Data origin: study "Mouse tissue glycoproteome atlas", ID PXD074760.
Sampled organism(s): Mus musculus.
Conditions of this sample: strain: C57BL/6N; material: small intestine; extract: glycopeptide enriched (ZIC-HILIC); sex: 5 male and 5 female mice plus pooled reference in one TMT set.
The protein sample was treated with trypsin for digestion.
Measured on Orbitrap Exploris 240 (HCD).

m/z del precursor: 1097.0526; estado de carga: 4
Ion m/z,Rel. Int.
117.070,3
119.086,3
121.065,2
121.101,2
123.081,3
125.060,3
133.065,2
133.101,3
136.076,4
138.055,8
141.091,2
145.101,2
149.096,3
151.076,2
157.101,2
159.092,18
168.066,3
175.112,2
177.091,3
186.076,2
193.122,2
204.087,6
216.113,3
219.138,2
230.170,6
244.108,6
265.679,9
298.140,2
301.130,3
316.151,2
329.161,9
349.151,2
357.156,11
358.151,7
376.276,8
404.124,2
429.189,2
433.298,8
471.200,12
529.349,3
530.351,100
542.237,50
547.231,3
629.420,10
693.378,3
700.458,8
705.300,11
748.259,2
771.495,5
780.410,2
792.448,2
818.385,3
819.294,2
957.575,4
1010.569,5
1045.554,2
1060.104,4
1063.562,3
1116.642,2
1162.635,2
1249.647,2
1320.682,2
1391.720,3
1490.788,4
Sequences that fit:
#1 [Acetyl]-AGWNAYIDSLMADGTC[Carbamidomethyl]QDAAIVGYK[TMT6plex]DSPSVWAAVPGK[TMT6plex] (prob. 90%)
Modifications: acetylation on the N-terminus, carbamidomethylation on C16, a TMT 6/10/11-plex tag on K25 and a TMT 6/10/11-plex tag on K37
Molecular formula: C190[13C]8H300N46[15N]2O60S2
Calculated monoisotopic mass: 4384.1550 Da
Precursor error: +6.0 ppm
Share of listed intensity explained: 77%
Source protein: Profilin-1 (Pfn1, P62962)
Species: Mus musculus
Precursor neutral mass: 4384.181 Da
Order not fixed by the main ion series: A1-W3, D8-A20, G23-V30
Ion assignments: 136.08 imm Y, 159.09 imm W, 216.11 int. GW-CO, 230.17 cleaved tag, 244.11 int. GW, 265.68 y3++, 298.14 int. IDS-H2O, 301.13 int. WN, 316.15 int. IDS, 329.16 a3, 349.15 int. NAY, 357.16 b3, 358.15 int. GWN, 376.28 y1, 404.12 int. C[Carbamidomethyl]QD, 429.19 int. GWNA, 433.30 y2, 471.20 b4, 530.35 y3, 542.24 b5, 629.42 y4, 693.38 int. GYK[TMT6plex]D, 700.46 y5, 705.30 b6, 771.50 y6, 818.39 b7, 957.58 y7, 1010.57 y15++, 1060.10 y16++, 1116.64 y17++